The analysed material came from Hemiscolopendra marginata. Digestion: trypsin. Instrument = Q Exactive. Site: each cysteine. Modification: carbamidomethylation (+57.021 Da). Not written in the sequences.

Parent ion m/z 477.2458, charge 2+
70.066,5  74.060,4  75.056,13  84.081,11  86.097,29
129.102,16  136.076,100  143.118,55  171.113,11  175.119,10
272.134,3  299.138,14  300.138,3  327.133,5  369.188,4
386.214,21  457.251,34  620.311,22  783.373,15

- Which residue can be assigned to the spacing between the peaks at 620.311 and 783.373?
  Between the peaks lies a gap of 163.062, matching tyrosine (Y), for which the residue mass is 163.063.

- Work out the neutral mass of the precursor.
  Taking the proton mass 1.00728 off the m/z and then multiplying by 2 gives 952.477 Da.

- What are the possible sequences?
  * GIYYAPNR, probability 0.99

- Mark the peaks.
  immonium P (70.07) | immonium L/I (86.10) | immonium Y (136.08) | a2 (143.12) | b2 (171.11) | y1 (175.12) | y2-NH3 (272.13) | internal YY-CO (299.14) | internal YY (327.13) | y3-NH3 (369.19) | y3 (386.21) | y4 (457.25) | y5 (620.31) | y6 (783.37)

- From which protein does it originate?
  Neprilysin (A0A646QID6), residues 525 to 532.

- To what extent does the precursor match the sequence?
  From the calculated m/z, 477.2456, an error of +0.4 ppm follows.

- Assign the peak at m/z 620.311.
  That's y5 at m/z 620.311, in other words the last 5 residues (YAPNR), charge 1+.

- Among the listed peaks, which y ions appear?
  y1, y3, y4, y5 and y6.